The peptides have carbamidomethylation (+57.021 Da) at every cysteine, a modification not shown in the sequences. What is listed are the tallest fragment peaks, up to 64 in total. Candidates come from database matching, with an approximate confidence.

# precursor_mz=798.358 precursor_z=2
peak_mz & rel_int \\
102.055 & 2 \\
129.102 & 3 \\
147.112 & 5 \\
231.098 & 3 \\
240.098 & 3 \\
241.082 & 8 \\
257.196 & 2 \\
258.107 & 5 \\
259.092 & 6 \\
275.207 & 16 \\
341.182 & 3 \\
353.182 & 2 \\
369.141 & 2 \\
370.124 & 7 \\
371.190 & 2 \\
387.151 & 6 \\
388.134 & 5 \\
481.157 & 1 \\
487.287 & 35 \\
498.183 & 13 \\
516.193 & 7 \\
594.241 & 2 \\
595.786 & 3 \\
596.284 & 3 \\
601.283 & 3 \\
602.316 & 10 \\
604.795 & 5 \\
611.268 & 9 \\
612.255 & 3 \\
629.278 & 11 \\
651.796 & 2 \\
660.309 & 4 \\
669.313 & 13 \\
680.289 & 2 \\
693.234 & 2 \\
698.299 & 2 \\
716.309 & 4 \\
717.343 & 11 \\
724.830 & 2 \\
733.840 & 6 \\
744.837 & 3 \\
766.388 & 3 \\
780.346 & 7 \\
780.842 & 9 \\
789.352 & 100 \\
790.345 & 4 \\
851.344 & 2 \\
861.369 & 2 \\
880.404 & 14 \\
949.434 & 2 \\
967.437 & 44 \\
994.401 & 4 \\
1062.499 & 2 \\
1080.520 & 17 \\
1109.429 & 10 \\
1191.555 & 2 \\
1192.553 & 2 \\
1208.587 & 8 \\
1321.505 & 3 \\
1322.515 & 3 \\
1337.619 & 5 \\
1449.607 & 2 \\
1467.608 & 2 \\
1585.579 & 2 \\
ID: EEEQLSYDDPDKK, 99%
Mods: none
Explained intensity: 92%
Backbone bonds with an ion: 11 of 12
Neutral mass: 1594.701 Da
What each peak is:
102.055 → a1
129.102 → y1-H2O
147.112 → y1
231.098 → a2
240.098 → EQ-H2O internal
241.082 → b2-H2O
257.196 → y2-H2O
258.107 → EQ internal
259.092 → b2
275.207 → y2
341.182 → PDK internal
353.182 → EQL-H2O internal
369.141 → EEQ-H2O internal
370.124 → b3-H2O
371.190 → EQL internal
387.151 → EEQ internal
388.134 → b3
481.157 → SYDD internal
487.287 → y4
498.183 → b4-H2O
516.193 → b4
595.786 → y10-H2O++
596.284 → y10-NH3++
601.283 → a5
602.316 → y5
604.795 → y10++
611.268 → b5-H2O
612.255 → b5-NH3
629.278 → b5
660.309 → y11-H2O++
669.313 → y11++
698.299 → b6-H2O
716.309 → b6
717.343 → y6
724.830 → y12-H2O++
733.840 → y12++
789.352 → parent-H2O++
861.369 → b7-H2O
880.404 → y7
949.434 → y8-H2O
967.437 → y8
994.401 → b8
1062.499 → y9-H2O
1080.520 → y9
1109.429 → b9
1191.555 → y10-NH3
1192.553 → y10-NH3 iso1
1208.587 → y10
1321.505 → b11
1322.515 → b11 iso1
1337.619 → y11
1449.607 → b12

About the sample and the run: Conditions of this sample: run type: standard. For these spectra the fragmentation method was HCD. Material: synthetic peptides.